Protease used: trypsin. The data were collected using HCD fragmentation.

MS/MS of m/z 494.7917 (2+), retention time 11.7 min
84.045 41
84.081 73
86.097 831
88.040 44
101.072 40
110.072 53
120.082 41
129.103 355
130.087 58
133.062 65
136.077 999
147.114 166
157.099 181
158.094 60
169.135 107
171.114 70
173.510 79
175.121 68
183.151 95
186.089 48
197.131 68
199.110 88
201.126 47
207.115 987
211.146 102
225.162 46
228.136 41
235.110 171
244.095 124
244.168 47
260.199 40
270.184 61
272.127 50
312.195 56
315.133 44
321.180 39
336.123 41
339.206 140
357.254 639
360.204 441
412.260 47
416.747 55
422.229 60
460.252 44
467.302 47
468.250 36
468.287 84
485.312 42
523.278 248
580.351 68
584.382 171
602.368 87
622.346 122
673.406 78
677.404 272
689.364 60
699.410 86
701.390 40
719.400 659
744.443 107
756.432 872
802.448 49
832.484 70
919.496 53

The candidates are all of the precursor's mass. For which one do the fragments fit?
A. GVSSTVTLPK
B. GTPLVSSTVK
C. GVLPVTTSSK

C
Matched fragment ions of the b and y series: 6 for A, 2 for B and 11 for C.

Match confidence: 0.99
Matched peaks:
y1: 147.114
y3: 321.180
y4: 422.229
y5: 523.278
y6: 622.346
y7: 719.400
y7++: 360.204
y8: 832.484
y8++: 416.747
b2: 157.099
b3: 270.184
y1-NH3: 130.087
y7-H2O: 701.390
a2: 129.103
immonium K-NH3: 84.081
immonium L/I: 86.097